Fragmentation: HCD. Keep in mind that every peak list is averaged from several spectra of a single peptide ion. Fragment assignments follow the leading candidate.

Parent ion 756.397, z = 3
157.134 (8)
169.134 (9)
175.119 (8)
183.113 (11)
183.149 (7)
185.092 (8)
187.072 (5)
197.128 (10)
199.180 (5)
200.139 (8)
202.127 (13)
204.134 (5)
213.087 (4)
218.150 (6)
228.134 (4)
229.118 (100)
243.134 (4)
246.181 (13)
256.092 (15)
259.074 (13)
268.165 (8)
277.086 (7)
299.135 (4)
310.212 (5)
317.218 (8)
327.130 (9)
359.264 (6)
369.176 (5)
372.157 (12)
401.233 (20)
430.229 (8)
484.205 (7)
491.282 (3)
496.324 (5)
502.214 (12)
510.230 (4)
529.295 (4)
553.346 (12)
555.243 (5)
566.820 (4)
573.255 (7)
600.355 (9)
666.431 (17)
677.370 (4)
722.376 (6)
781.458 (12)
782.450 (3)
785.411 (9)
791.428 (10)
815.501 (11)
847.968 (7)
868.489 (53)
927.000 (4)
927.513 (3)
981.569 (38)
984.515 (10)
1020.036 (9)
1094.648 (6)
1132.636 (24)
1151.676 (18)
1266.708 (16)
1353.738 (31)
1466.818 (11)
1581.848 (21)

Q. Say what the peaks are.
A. b2 229.118 | y8 868.489 | y9 981.569 | y13 1353.738 | y15 1581.848 | y11 1151.676 | y6 666.431 | y12 1266.708 | y2 246.181 | b5 502.214 | y7 781.458 | y5 553.346 | y14 1466.818 | y19++ 984.515 | y15++ 791.428 | y20++ 1020.036 | y16++ 847.968 | b5-H2O 484.205 | b6 573.255 | y10 1094.648 | y3 359.264 | b6-H2O 555.243 | AN[Deamidated] internal 187.072 | y4 496.324 | y13++ 677.370 | y18++ 927.000 | y7 isotope 782.450 | y18++ isotope 927.513

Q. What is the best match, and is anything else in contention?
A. DLAN[Deamidated]SAIDLSDGLISDLGHIVK (0.99)

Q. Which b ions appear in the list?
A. b2, b5 and b6.

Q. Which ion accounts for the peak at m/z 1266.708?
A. It is y12 at m/z 1266.708: the last 12 residues (DGLISDLGHIVK), charge 1+.